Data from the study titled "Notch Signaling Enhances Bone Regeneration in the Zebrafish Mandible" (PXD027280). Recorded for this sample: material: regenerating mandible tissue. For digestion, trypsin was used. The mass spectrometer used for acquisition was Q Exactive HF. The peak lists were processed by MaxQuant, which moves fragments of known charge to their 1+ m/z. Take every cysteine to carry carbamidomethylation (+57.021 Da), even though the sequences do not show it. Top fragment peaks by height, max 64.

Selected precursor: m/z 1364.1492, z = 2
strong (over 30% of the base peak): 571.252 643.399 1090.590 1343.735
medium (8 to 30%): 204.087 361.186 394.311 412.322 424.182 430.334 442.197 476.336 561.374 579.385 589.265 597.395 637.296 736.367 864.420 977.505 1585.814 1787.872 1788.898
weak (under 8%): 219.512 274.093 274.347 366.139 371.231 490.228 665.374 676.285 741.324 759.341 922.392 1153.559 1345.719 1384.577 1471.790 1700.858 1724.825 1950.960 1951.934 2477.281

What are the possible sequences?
{"[Gln->pyro-Glu]-QTQTFSTYSDNQPGVLIQVFEGER": 0.99}

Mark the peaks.
361.186 -> y3+; 424.182 -> b4-H2O+; 442.197 -> b4+; 490.228 -> y4+; 571.252 -> b5-H2O+; 589.265 -> b5+; 637.296 -> y5+; 676.285 -> b6+; 736.367 -> y6+; 759.341 -> b7-H2O+; 864.420 -> y7+; 922.392 -> b8-H2O+; 977.505 -> y8+; 1090.590 -> y9+; 1343.735 -> y12+; 1384.577 -> b12+; 1471.790 -> y13+; 1585.814 -> y14+; 1700.858 -> y15+; 1787.872 -> y16+; 1950.960 -> y17+

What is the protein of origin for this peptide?
Heat shock cognate 71 kDa protein (hsp70.2, B0UXR9), residues 426 to 449.